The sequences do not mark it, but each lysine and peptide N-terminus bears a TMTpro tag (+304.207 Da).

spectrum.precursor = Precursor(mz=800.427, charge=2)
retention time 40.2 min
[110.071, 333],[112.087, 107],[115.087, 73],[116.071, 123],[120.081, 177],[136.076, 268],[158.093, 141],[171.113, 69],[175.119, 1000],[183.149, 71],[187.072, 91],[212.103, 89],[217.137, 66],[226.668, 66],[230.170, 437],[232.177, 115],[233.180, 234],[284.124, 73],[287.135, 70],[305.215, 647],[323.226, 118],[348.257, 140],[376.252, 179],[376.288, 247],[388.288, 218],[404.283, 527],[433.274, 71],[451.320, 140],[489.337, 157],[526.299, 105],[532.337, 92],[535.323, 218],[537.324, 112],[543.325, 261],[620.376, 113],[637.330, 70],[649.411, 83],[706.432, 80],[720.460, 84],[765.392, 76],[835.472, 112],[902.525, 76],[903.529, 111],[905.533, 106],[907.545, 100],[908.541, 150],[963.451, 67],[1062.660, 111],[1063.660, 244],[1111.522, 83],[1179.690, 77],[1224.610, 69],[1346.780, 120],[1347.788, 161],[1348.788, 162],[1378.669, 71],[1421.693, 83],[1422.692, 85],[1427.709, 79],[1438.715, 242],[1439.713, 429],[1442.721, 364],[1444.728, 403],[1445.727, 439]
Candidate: ALMNTQYGLER - secure, 99%
Modified residues: only the fixed ones | Formula: C63[13C]7H115N17[15N]2O21S | Theoretical neutral mass: 1598.8411 Da | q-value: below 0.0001 | Source protein: Protein diaphanous homolog 3 (DIAPH3, Q9NSV4) | Position in protein: 252-262
Annotated peaks: 112.087 -> R-NH3 immonium, 136.076 -> Y immonium, 158.093 -> y1-NH3, 175.119 -> y1, 287.135 -> y2-NH3, 305.215 -> intact tag, 348.257 -> a1, 376.252 -> b1, 489.337 -> b2, 620.376 -> b3, 637.330 -> y5, 765.392 -> y6, 835.472 -> b5, 963.451 -> y8-NH3, 1111.522 -> y9, 1224.610 -> y10

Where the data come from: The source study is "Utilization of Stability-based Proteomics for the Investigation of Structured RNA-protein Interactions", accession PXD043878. Sample organism: Homo sapiens. Conditions of this sample: strain: LNCaP; material: nuclear lysate. Digest: trypsin. Which instrument and fragmentation? Orbitrap Exploris 480 and HCD.